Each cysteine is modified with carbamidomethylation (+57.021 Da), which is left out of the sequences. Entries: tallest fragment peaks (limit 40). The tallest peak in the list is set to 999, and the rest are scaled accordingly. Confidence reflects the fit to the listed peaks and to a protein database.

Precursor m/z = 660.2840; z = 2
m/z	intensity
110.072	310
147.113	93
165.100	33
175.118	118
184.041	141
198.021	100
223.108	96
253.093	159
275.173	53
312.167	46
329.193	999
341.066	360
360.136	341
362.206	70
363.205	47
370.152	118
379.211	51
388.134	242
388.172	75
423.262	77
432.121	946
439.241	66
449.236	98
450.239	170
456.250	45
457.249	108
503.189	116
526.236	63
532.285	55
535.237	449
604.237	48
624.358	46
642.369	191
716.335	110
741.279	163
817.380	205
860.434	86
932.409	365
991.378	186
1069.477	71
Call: SYHDTGSQDPGR 0.99
Mods: none
Theoretical neutral mass: 1318.5538 Da
Explained intensity: 49%
Bonds covered: 6 of 11
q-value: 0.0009
From protein: Transcription factor 20 (TCF20, A0A8V0Y6B2)
Measured neutral mass: 1318.553 Da
Order taken from the database: S1-Y2, G6-D9, P10-G11
Peak identities: H immonium 110.072 | y1 175.118 | a2 223.108 | internal HD 253.093 | y3-NH3 312.167 | y3 329.193 | b3-H2O 370.152 | b4 503.189 | y10-H2O^2+ 526.236 | y10^2+ 535.237 | b5 604.237 | y7 716.335 | y8 817.380 | y9 932.409 | b9 991.378 | y10 1069.477

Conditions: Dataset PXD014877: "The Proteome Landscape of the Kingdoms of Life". Recorded for this sample: organism: Gallus gallus; fraction: high-pH fraction 7. Peptides were generated by digestion with trypsin. Fragmentation was carried out by HCD, with Q Exactive as the instrument.